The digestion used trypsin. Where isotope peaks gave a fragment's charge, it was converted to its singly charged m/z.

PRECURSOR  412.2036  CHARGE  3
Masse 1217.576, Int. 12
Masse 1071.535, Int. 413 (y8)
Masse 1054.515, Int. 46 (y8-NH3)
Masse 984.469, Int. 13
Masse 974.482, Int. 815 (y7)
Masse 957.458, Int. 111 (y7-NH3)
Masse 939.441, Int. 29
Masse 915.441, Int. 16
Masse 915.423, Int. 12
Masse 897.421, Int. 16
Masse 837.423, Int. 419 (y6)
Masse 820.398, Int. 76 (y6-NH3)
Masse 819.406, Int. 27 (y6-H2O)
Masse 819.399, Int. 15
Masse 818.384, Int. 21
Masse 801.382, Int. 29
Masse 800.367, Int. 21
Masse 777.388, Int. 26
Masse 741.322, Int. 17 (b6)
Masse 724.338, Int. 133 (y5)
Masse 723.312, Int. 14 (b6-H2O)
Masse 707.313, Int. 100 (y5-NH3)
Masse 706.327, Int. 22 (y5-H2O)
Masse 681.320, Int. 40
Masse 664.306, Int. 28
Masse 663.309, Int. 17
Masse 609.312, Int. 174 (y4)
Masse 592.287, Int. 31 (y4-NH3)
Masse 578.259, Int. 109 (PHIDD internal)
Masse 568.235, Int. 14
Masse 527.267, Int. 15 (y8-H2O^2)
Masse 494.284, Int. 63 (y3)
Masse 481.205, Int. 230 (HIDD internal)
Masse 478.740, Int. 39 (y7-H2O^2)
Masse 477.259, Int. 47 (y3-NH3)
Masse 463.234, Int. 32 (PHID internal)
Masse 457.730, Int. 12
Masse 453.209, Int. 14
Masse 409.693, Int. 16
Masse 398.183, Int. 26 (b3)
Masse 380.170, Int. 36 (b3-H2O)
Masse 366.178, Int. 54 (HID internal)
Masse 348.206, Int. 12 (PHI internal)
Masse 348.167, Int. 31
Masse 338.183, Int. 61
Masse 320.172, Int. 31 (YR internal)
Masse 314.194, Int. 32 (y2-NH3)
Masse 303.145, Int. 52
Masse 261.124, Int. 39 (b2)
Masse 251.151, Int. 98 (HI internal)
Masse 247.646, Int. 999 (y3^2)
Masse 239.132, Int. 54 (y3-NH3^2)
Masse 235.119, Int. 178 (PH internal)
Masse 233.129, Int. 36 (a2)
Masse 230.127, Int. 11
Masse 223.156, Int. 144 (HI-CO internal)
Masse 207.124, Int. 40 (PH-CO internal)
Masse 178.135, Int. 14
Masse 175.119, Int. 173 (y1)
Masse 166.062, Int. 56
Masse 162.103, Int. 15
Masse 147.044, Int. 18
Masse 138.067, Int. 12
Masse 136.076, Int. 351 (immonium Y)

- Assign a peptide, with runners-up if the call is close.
  - YPHIDDYRR - 0.99

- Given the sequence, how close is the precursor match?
  With a calculated m/z of 412.2036, the error comes to -0.1 ppm.

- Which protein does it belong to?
  Proteasome activator complex subunit 3 isoform X1 (LOC113498463, A0A7E5W0X8, Trichoplusia ni), residues 193 to 201.